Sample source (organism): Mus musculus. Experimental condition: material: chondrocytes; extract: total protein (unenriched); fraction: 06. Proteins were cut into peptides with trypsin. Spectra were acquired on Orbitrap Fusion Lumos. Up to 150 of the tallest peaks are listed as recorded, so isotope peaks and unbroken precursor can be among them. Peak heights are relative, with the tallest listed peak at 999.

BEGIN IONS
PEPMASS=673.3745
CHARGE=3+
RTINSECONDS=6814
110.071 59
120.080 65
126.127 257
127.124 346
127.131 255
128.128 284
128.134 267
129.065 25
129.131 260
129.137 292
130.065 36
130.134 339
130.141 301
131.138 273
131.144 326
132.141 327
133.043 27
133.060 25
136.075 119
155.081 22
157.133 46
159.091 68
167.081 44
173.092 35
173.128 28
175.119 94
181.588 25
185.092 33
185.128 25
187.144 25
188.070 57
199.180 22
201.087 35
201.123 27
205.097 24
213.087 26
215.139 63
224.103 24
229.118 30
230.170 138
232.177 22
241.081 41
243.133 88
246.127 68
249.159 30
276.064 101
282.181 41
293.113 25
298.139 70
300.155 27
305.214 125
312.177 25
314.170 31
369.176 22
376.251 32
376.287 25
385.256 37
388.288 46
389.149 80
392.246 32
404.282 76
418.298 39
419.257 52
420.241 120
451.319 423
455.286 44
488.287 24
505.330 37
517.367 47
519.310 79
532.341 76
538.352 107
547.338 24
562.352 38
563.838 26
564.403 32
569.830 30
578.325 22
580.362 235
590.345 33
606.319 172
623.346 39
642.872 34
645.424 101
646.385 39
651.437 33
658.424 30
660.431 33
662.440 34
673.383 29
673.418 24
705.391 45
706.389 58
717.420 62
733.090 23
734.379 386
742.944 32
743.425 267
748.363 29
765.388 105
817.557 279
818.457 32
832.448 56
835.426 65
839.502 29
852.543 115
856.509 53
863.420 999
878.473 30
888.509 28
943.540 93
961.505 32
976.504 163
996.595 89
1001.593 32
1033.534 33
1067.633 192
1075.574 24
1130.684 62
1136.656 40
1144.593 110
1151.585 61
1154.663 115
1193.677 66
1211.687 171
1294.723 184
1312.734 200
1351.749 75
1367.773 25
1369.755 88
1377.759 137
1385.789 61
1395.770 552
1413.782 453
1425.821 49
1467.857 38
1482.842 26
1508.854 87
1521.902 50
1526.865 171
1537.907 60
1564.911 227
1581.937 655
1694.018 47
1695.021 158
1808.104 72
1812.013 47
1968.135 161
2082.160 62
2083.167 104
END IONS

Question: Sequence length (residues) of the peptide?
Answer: The peptide has 11 residues.

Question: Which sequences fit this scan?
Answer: [+304.2071]-DWQEIVSLYEK[+304.2071] (0.99)

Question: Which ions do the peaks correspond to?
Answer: 126.127 -> reporter ion, 127.124 -> reporter ion, 127.131 -> reporter ion, 128.128 -> reporter ion, 128.134 -> reporter ion, 129.131 -> reporter ion, 129.137 -> reporter ion, 130.134 -> reporter ion, 130.141 -> reporter ion, 131.138 -> reporter ion, 131.144 -> reporter ion, 132.141 -> reporter ion, 136.075 -> Y immonium, 159.091 -> W immonium, 305.214 -> tag ion, 392.246 -> a1, 420.241 -> b1, 451.319 -> y1, 562.352 -> y2-H2O, 578.325 -> a2, 580.362 -> y2, 606.319 -> b2, 642.872 -> y8^2+, 706.389 -> a3, 734.379 -> b3, 743.425 -> y3, 835.426 -> a4, 856.509 -> y4, 863.420 -> b4, 943.540 -> y5, 976.504 -> b5, 1075.574 -> b6, 1144.593 -> b7-H2O, 1395.770 -> y9-NH3

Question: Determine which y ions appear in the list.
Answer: y1, y2, y3, y4, y5 and y8.